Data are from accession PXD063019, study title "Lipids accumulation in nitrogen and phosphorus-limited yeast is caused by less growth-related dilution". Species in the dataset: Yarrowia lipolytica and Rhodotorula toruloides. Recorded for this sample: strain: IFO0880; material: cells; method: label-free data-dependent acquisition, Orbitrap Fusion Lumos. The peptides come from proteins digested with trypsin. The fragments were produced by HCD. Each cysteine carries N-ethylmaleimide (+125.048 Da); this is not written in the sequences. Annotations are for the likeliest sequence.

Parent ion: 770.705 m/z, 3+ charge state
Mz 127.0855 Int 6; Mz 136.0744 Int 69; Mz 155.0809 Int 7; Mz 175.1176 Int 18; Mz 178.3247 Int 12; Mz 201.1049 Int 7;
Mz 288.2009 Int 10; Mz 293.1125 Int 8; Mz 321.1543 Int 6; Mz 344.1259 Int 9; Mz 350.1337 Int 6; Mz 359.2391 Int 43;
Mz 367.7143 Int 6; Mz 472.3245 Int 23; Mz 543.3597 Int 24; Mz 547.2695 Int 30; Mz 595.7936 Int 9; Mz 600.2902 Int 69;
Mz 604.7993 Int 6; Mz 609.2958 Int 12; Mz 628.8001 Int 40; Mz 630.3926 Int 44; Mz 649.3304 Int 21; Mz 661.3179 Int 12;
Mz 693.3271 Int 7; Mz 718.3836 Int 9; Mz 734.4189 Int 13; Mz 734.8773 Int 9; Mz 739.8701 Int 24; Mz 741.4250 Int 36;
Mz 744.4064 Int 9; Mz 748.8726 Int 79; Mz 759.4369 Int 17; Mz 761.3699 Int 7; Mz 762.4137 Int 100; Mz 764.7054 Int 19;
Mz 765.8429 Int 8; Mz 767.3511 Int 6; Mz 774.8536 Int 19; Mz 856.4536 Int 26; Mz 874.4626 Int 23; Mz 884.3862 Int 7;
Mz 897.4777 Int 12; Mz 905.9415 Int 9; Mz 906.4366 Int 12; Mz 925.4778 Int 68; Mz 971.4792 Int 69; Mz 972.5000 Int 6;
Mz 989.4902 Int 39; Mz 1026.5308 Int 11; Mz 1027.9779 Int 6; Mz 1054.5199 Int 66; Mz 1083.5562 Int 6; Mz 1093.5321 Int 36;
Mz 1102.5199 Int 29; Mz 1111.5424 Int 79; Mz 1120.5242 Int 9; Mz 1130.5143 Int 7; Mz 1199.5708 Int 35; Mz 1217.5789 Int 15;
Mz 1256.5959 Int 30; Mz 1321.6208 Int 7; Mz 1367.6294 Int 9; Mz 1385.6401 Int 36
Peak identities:
- 175.1176: y1 +R
- 288.2009: y2 +I
- 359.2391: y3 +A
- 472.3245: y4 +I
- 543.3597: y5 +A
- 630.3926: y6 +S
- 759.4369: y7 +E
- 874.4626: y8 +D
- 971.4792: y9 +D(-h2o)
- 1102.5199: y10 +M
- 1199.5708: y11 +P
- 600.2902: y11^2
- 1256.5959: y12 +G
- 628.8001: y12^2
- 1385.6401: y13 +E
- 693.3271: y13^2
- 774.8536: y14^2 +Y
- 649.3304: b5
- 762.4137: b6 +L
- 925.4778: b7 +Y
- 1054.5199: b8 +E
- 1111.5424: b9 +G
- 604.7993: b10^2 +P
- 884.3862: b15^2
- 741.4250: y7-H2O
- 856.4536: y8-H2O
- 1367.6294: y13-H2O
- 765.8429: y14-H2O^2
- 744.4064: b6-H2O
- 1093.5321: b9-H2O
- 547.2695: b9-H2O^2
- 595.7936: b10-H2O^2
- 1321.6208: b11-H2O
- 661.3179: b11-H2O^2
- 734.4189: a6
- 897.4777: a7
- 1026.5308: a8
- 764.7054: precursor-H2O^3
- 127.0855: internal-GP-CO
- 155.0809: internal-GP
- 293.1125: internal-YE
- 350.1337: internal-YEG
- 136.0744: imm(Y)
Top hit: YRVETLYEGPMD(-h2o)DESAIAIR - about even or YRVETLYEGPMDD(-h2o)ESAIAIR - less likely
Too few site-determining ions to place the modification firmly.
Precursor neutral mass: 2309.093 Da